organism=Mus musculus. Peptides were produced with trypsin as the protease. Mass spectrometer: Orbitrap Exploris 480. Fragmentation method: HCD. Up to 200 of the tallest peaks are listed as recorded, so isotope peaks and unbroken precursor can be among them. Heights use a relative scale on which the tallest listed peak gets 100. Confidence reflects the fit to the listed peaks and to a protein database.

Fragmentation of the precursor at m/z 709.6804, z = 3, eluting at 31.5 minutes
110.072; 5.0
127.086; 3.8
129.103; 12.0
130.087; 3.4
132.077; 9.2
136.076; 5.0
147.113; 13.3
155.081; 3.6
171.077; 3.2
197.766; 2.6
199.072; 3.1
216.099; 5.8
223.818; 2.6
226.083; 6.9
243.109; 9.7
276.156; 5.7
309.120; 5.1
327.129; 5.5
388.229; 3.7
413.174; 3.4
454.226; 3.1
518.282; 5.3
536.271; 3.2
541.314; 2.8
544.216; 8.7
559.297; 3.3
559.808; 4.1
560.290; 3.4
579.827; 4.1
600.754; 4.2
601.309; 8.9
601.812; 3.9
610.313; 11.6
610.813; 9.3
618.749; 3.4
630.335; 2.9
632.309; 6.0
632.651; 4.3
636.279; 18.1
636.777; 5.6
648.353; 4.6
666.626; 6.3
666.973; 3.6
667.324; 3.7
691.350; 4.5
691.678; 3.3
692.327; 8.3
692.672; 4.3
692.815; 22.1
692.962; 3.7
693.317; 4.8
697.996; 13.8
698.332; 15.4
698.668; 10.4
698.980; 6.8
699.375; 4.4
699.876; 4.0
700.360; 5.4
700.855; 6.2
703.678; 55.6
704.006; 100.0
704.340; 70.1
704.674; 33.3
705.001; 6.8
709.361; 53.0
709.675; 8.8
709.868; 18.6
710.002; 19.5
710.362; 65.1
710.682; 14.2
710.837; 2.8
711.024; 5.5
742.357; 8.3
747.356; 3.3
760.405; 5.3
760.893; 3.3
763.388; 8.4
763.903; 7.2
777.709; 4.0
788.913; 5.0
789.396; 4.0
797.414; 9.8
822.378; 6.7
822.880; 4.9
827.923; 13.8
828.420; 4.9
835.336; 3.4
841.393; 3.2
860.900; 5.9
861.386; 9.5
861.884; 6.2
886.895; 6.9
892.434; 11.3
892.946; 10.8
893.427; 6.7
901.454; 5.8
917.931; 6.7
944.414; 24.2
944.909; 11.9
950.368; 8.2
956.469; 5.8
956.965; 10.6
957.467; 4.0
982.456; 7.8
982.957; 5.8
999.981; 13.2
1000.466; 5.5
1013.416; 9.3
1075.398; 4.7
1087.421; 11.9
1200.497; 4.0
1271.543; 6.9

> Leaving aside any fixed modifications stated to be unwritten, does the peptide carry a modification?
No modification to report.

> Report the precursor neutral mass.
By the relation M = (m/z − 1.00728) × 3, M is 2126.019 Da.

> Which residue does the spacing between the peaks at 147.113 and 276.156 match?
Between the peaks lies a gap of 129.043, matching glutamate (E), for which the residue mass is 129.043.

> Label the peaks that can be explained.
prec-NH3^3: 704.006
prec-NH3^3 M+1: 704.340
prec-H2O^3: 703.678
prec-NH3^3 M+2: 704.674
y13^2: 827.923
y1: 147.113
y16^2: 999.981
y1-H2O: 129.103
y14^2: 892.434
y15^2 M+1: 956.965
b14-NH3^2: 861.386
prec^3: 709.675
y12^2: 763.388
b16-NH3^2: 982.456
b15-NH3^2: 917.931
b14-NH3^2 M+1: 861.884
b14-H2O^2: 860.900
b16-NH3^2 M+1: 982.957
b2: 216.099
y15^2: 956.469
y2: 276.156
b3-NH3: 327.129
y6: 760.405
y4: 518.282
imm H: 110.072
y13^2 M+1: 828.420
y10^2: 648.353
y9^2: 579.827
y15^2 M+2: 957.467
y1-NH3: 130.087
b2-NH3: 199.072

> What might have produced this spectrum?
QSQEEETHRLEIEELEK
Confidence in the match: near certain, 99%

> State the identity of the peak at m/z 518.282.
Peak at m/z 518.282, assigned y4: the last 4 residues (ELEK), charge 1+.

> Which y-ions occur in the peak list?
y1, y2, y4, y6, y9, y10, y12, y13, y14, y15 and y16.

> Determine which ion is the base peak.
At m/z 704.006: prec-NH3^3, corresponding to the whole peptide after loss of ammonia.

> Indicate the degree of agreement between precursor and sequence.
Error in ppm: +3.1 (calculated m/z 709.6782).